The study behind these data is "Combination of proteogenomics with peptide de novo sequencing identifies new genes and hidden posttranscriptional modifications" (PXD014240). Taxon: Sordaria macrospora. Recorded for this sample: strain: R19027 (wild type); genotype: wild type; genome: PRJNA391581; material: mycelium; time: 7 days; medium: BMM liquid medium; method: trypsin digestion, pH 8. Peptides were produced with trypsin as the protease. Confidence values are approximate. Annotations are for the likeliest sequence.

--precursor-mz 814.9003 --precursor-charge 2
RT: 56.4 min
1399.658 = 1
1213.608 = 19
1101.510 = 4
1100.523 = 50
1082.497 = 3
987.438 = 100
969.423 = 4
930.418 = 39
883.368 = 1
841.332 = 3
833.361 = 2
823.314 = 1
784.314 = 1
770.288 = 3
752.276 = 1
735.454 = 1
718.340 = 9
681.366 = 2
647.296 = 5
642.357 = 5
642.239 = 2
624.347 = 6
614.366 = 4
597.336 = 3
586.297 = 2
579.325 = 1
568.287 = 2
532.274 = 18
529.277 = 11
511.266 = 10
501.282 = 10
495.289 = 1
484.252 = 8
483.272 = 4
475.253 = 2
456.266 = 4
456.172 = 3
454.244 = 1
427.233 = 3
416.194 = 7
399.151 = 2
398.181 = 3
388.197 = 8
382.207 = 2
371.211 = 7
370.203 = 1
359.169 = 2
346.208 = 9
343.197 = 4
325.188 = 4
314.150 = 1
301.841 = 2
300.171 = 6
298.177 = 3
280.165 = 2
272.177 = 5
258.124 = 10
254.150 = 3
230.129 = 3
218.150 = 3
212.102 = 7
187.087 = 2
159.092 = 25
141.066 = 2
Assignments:
* 141.066 = b2-18
* 159.092 = immonium W
* 212.102 = b3-18
* 218.150 = y2
* 230.129 = int. AW-28
* 258.124 = int. AW
* 272.177 = int. WL-28
* 300.171 = int. WL
* 346.208 = y4
* 359.169 = int. TAW
* 371.211 = int. AWL
* 388.197 = a4
* 398.181 = b4-18
* 399.151 = int. PDAD
* 416.194 = b4
* 456.172 = int. PDADG
* 475.253 = y5
* 501.282 = a5
* 511.266 = b5-18
* 529.277 = b5
* 532.274 = y6
* 614.366 = a6
* 624.347 = b6-18
* 642.357 = b6
* 647.296 = y7
* 681.366 = b7-18
* 718.340 = y8
* 833.361 = y9
* 930.418 = y10
* 969.423 = y11-18
* 987.438 = y11
* 1100.523 = y12
* 1213.608 = y13
First choice: GTAWLLGPDADGEGAAK (0.99)
Elemental formula: C71H109N19O25 | Theoretical neutral mass: 1627.7842 Da | Precursor mass error: +1.1 ppm | Protein's organism: Sordaria macrospora | Observed mass: 1627.786 Da | Residues whose order the peaks leave open: G1-W4, G14-A15, A16-K17